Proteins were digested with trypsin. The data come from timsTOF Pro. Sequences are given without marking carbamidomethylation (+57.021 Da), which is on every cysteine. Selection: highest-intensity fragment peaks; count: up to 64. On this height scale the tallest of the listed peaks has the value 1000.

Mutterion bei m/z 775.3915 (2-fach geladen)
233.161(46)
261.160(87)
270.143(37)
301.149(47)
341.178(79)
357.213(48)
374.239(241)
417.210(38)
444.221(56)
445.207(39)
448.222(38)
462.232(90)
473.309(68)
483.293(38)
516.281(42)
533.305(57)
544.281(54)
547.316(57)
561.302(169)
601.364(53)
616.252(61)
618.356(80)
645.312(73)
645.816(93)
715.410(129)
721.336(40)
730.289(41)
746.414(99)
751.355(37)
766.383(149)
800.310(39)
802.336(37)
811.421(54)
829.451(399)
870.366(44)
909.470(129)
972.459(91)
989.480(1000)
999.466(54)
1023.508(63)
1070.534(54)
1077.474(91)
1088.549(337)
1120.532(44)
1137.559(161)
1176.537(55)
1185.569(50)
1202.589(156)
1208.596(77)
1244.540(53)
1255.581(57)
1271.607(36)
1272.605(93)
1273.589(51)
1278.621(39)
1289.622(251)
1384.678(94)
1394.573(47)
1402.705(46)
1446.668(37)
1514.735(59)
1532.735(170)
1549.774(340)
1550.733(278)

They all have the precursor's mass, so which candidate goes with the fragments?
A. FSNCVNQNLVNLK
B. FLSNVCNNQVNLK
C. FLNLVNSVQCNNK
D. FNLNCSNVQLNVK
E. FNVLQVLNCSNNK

It is B, FLSNVCNNQVNLK. Series b and y, matched ions: 5 for A, 17 for B, 4 for C, 4 for D and 5 for E.

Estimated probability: 0.99
Marked peaks: 374.239 (y3) | 473.309 (y4) | 601.364 (y5) | 715.410 (y6) | 829.451 (y7) | 989.480 (y8) | 1088.549 (y9) | 1202.589 (y10) | 1289.622 (y11) | 645.312 (y11++) | 1402.705 (y12) | 261.160 (b2) | 462.232 (b4) | 561.302 (b5) | 721.336 (b6) | 1077.474 (b9) | 1176.537 (b10) | 357.213 (y3-NH3) | 972.459 (y8-NH3) | 1185.569 (y10-NH3) | 1271.607 (y11-H2O) | 1272.605 (y11-NH3) | 444.221 (b4-H2O) | 445.207 (b4-NH3) | 544.281 (b5-NH3) | 233.161 (a2) | 533.305 (a5) | 766.383 (precursor-H2O++) | 1549.774 (precursor) | 301.149 (int(SNV)) | 645.816 (y11++ isotope)